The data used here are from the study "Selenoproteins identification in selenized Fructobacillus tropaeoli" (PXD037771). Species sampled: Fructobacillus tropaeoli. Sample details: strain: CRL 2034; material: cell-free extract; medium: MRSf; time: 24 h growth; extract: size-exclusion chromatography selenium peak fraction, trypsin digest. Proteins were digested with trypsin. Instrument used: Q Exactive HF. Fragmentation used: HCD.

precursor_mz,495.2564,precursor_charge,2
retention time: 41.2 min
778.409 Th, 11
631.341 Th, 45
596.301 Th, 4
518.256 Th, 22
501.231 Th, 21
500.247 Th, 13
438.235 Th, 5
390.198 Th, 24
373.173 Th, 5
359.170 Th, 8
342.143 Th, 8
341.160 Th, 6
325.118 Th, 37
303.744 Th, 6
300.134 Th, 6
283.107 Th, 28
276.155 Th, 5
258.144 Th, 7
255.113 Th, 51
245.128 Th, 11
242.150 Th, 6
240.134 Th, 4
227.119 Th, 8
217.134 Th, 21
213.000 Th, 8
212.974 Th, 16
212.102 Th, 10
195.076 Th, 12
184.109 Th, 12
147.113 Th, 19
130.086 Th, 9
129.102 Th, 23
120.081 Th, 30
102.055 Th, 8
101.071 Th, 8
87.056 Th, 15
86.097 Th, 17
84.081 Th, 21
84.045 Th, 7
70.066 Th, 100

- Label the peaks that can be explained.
  70.066 imm(P)
84.045 imm(E-H2O)
84.081 imm(K-NH3)
86.097 imm(L/I)
87.056 a1
101.071 imm(Q)
102.055 imm(E)
120.081 imm(F)
129.102 y1-H2O
130.086 y1-NH3
147.113 y1
184.109 a2
195.076 b2-NH3
212.102 b2
217.134 int. PF-CO
242.150 int. LQ
245.128 int. PF
258.144 y2-H2O
276.155 y2
341.160 b3-H2O
342.143 b3-NH3
359.170 b3
373.173 y3-NH3
390.198 y3
438.235 y7++
500.247 y4-H2O
501.231 y4-NH3
518.256 y4
631.341 y5
778.409 y6

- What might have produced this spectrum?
  NPFLQNEK (firm)

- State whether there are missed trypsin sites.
  It has none.